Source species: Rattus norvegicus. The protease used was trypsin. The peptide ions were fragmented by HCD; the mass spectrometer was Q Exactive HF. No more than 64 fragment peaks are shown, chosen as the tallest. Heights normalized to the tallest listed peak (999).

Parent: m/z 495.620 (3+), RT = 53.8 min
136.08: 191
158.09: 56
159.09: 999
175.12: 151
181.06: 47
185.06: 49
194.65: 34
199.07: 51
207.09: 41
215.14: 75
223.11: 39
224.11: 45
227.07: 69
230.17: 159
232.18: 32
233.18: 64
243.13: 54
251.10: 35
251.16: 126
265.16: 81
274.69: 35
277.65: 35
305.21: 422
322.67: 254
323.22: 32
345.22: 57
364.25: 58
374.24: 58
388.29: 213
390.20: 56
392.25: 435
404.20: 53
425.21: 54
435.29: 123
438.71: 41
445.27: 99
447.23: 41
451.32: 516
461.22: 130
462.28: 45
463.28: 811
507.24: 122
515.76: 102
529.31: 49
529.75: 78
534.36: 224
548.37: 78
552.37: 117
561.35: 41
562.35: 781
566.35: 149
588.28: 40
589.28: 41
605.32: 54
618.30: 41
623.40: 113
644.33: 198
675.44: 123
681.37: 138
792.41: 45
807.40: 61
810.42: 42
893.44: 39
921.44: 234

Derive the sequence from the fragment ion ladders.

The precursor's neutral mass is 1483.838 Da, given m/z 495.620 and charge 3+.

The y ions, taken from the C-terminus, build up from water plus a proton (19.018):
y1 451.32: +432.30 = K(+304.21)
y2 566.35: +115.03 = D
y3 681.37: +115.02 = D
y4 810.42: +129.05 = E
Remainder from the last y ion to MH+: 674.43 = a stretch that the mass alone does not identify

b series, N-terminal residue first, counted from a proton (1.007):
b1 392.25: +391.24 = S with the terminal +304.21
b2 463.28: +71.03 = A
b3 562.35: +99.07 = V
b4 675.44: +113.09 = L/I

The matching peptide is [TMTpro]-SAVLEDDK[TMTpro]; 1483.838 Da is its calculated mass. Note that the steps do not separate L from I.

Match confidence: high
Annotated peaks: 463.28 (b2+), 562.35 (b3+), 451.32 (y1+), 392.25 (b1+), 305.21 (intact tag), 534.36 (a3+), 566.35 (y2+), 681.37 (y3+), 435.29 (a2+), 675.44 (b4+), 445.27 (b2-H2O+), 364.25 (a1+), 792.41 (y4-H2O+), 810.42 (y4+)